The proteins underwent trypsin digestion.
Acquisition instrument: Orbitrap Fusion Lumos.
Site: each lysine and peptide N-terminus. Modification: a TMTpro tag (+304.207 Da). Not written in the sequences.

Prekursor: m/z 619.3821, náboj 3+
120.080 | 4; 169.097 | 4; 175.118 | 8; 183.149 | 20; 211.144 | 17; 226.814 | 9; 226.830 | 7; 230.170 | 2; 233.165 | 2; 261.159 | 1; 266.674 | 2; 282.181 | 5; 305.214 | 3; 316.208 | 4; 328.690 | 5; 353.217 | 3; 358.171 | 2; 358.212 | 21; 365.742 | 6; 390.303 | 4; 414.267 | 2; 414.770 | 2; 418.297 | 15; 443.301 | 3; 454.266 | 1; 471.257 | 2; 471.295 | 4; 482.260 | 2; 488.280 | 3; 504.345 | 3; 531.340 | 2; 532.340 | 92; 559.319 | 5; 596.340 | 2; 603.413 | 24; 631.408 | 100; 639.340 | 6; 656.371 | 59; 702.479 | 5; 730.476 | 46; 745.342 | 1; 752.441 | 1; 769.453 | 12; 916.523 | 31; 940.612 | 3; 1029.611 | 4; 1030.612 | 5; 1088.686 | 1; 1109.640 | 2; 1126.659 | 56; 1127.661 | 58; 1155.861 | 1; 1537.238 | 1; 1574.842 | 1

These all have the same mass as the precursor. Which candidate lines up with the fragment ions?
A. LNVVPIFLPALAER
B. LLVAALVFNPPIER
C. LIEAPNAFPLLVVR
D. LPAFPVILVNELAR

A, sequence LNVVPIFLPALAER. In terms of matched b and y ions, the counts are 14 for A, 2 for B, 2 for C and 3 for D.

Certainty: firm
Peaks accounted for:
b3: 631.408
b2: 532.340
y6: 656.371
y10 isotope: 1127.661
y10: 1126.659
b4: 730.476
y8: 916.523
a3: 603.413
int. PIF: 358.212
int. PI-CO: 183.149
int. PI: 211.144
b1: 418.297
y7: 769.453
y1: 175.118
y6-NH3: 639.340
int. LPA: 282.181
y5: 559.319
y6++: 328.690
a4: 702.479
imm F: 120.080
y9: 1029.611
a1: 390.303
int. PA: 169.097
int. PIFL: 471.295
int. PALA: 353.217
a2: 504.345
cleaved tag: 305.214
y4: 488.280
b6: 940.612
int. IF-CO: 233.165
int. PALAE: 482.260
y3-NH3: 358.171
y4-NH3: 471.257
y10-NH3: 1109.640
int. IF: 261.159